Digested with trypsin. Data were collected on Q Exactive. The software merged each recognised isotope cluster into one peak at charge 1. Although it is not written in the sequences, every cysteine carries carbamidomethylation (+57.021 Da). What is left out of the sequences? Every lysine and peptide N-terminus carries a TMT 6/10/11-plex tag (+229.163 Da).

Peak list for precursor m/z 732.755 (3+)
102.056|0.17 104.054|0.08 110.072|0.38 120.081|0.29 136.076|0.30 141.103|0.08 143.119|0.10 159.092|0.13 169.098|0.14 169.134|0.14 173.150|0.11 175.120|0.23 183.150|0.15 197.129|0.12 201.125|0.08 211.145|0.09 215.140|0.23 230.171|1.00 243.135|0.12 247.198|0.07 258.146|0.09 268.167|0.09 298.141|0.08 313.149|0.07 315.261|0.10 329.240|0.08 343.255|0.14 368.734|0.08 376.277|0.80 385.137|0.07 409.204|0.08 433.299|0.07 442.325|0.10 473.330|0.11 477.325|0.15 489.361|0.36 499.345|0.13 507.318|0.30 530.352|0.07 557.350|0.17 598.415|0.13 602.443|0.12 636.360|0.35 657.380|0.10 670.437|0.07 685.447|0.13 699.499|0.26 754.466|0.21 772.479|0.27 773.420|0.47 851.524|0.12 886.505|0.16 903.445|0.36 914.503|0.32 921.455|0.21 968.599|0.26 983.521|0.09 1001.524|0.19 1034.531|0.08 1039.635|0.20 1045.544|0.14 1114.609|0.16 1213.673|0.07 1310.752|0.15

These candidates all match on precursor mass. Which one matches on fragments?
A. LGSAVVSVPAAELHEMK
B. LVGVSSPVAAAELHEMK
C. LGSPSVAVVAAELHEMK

Pick B, LVGVSSPVAAAELHEMK.

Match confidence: very strong
Ion assignments: 376.277 y1 +K; 507.318 y2 +M; 636.360 y3 +E; 773.420 y4 +H; 886.505 y5 +L; 343.255 b1 +L; 442.325 b2 +V; 499.345 b3 +G; 598.415 b4 +V; 685.447 b5 +S; 772.479 b6 +S; 968.599 b8 +PV; 1039.635 b9 +A; 1310.752 b12 +AAE; 754.466 b6-H2O; 851.524 b7-H2O; 315.261 a1; 268.167 int. PVA; 102.056 imm. E; 104.054 imm. M; 110.072 imm. H; 230.171 tag ion